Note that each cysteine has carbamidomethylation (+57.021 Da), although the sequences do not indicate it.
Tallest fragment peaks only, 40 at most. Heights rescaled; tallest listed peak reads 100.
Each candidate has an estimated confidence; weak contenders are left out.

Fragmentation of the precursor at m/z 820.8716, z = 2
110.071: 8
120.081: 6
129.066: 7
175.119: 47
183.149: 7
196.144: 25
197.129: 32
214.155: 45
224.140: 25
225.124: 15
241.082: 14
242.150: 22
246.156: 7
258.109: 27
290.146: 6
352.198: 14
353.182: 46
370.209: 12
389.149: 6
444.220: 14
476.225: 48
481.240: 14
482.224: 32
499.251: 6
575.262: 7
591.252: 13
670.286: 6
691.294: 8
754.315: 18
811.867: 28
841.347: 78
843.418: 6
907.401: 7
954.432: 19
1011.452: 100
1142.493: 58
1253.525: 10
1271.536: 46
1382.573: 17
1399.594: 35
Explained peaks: [(175.119, "y1"), (290.146, "y2"), (476.225, "y3"), (591.252, "y4"), (754.315, "y5"), (841.347, "y6"), (954.432, "y7"), (1011.452, "y8"), (1142.493, "y9"), (1271.536, "y10"), (1399.594, "y11"), (242.150, "b2"), (370.209, "b3"), (499.251, "b4"), (1253.525, "y10-18"), (1382.573, "y11-17"), (691.294, "y11-18^2"), (224.140, "b2-18"), (225.124, "b2-17"), (352.198, "b3-18"), (353.182, "b3-17"), (481.240, "b4-18"), (482.224, "b4-17"), (670.286, "b6-17"), (214.155, "a2"), (811.867, "p-18^2"), (258.109, "int QE"), (389.149, "int QEM")]
Best match: QLQEMGISYDWDR
Assignment confidence: high
Elemental formula: C71H105N19O24S | Precursor error: -0.9 ppm | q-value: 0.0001 | Protein: Leucine--tRNA ligase (leuS, A0A857DHK9) | Protein positions: 111-123 | Precursor neutral mass: 1639.729 Da | Order not shown by the fragments: Q1-L2

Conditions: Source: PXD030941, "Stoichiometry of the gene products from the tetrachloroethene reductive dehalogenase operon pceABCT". The sample comes from Dehalobacter restrictus. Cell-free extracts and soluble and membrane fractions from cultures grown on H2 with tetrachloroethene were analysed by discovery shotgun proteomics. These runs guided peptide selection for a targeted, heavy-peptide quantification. The protein sample was treated with trypsin for digestion. Acquisition details: instrument Orbitrap Exploris 480, fragmentation HCD.